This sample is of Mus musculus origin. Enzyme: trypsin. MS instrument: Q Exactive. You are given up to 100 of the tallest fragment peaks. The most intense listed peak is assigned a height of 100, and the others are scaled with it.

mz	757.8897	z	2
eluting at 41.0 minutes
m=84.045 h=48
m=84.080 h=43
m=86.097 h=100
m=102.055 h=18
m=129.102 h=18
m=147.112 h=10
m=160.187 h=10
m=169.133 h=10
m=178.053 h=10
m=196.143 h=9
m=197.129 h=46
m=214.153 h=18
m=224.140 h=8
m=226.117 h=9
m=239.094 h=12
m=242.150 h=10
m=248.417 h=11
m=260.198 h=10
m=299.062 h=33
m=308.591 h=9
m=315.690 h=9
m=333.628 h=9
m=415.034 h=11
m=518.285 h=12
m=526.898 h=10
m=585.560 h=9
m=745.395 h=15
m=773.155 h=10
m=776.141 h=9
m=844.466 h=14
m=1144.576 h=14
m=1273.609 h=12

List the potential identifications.
QLENGEVNIEELK
Match probability: 99%

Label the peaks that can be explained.
  147.112 y1
  260.198 y2
  518.285 y4
  745.395 y6
  844.466 y7
  1144.576 y10
  1273.609 y11
  242.150 b2
  129.102 y1-18
  224.140 b2-18
  214.153 a2
  84.045 immonium E-18
  84.080 immonium K-17
  86.097 immonium L/I
  102.055 immonium E